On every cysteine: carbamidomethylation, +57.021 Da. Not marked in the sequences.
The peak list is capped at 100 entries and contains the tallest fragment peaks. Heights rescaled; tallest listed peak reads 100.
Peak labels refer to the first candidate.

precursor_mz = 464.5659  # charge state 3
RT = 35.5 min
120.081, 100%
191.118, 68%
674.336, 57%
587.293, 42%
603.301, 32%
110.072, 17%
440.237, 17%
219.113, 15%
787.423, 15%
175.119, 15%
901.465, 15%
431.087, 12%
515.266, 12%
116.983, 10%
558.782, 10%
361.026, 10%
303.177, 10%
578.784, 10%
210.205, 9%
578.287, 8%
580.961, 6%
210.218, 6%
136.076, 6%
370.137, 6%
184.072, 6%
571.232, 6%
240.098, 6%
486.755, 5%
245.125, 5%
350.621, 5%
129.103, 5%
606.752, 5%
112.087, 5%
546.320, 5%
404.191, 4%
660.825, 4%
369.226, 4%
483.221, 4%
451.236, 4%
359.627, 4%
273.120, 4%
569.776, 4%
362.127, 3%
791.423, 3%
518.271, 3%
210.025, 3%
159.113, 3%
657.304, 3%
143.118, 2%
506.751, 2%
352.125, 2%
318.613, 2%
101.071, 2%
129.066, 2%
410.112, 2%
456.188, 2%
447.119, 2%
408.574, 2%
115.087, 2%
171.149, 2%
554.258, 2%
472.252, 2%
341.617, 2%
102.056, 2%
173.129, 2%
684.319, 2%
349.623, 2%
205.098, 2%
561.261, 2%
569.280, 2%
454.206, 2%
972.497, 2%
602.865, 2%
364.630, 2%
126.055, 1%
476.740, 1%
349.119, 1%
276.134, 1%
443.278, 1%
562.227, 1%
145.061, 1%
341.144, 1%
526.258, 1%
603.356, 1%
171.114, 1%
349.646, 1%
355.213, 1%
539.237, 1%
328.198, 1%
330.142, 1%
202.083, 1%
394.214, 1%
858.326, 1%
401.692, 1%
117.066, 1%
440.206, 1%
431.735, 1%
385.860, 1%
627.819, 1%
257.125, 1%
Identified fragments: 120.081: immonium F, 191.118: a2, 674.336: y5, 587.293: y11(2+), 603.301: y4, 110.072: immonium H, 440.237: y3, 219.113: b2, 787.423: y6, 175.119: y1, 901.465: y7, 515.266: y9(2+), 558.782: y10(2+), 303.177: y2, 578.784: y11-17(2+), 578.287: y11-18(2+), 136.076: immonium Y, 184.072: int. GSG-18, 486.755: y8(2+), 112.087: immonium R-17, 660.825: y12(2+), 451.236: y7(2+), 273.120: int. GSGA, 506.751: y9-17(2+), 101.071: immonium Q, 129.066: int. GA, 205.098: int. FG, 972.497: y8, 276.134: b3, 145.061: int. GS, 330.142: int. SGAN, 202.083: int. GSG, 394.214: y6(2+), 117.066: int. GS-28
Likeliest peptide: AFGSGANLAYHQR
Assignment confidence: 99%
Molecular formula: C61H90N20O18
Theoretical neutral mass: 1390.6742 Da
Intensity explained: 71%
Cleavages seen: 12 of 12
Source protein: Zinc finger protein 345 (ZNF345, Q14585)
Location: 98-110
Species: Homo sapiens
Measured neutral mass: 1390.676 Da
Order not fixed by the main ion series: none

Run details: Origin (species): Homo sapiens. Sample details: strain: U2OS; material: cells; method: Q Exactive HF. Digestion protease: trypsin. Fragmentation mode: HCD.